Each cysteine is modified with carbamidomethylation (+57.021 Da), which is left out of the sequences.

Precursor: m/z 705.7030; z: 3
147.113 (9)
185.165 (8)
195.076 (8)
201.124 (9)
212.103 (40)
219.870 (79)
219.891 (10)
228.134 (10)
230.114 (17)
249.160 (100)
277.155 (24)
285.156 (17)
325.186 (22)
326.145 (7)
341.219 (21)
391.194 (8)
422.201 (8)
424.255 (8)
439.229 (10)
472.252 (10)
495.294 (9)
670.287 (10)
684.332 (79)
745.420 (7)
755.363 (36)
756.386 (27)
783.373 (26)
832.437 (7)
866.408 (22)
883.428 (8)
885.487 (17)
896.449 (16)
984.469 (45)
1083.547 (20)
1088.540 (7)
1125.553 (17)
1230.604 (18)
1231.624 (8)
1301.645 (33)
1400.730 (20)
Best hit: YINPNLVAFVTQAPDSTHK (99%)
Mods: none
Calculated mass: 2114.0797 Da
Error: +3.6 ppm
Explained intensity: 68%
Bonds covered: 12 of 18
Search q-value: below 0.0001
Assignments: 147.113 y1; 201.124 internal VT; 212.103 internal NP; 228.134 internal IN; 230.114 internal TQ; 249.160 a2; 277.155 b2; 325.186 internal INP; 326.145 internal NPN; 391.194 b3; 424.255 internal PNLV; 439.229 internal INPN; 472.252 y4; 495.294 internal PNLVA; 684.332 y6; 755.363 y7; 866.408 y8-NH3; 883.428 y8; 885.487 b8; 984.469 y9; 1083.547 y10; 1230.604 y11; 1301.645 y12; 1400.730 y13

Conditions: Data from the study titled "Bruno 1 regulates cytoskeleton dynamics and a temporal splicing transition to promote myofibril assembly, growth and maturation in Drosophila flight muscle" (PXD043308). The origin of the sample is Drosophila melanogaster. Digestion: trypsin. Instrument: Q Exactive HF (fragmentation by HCD).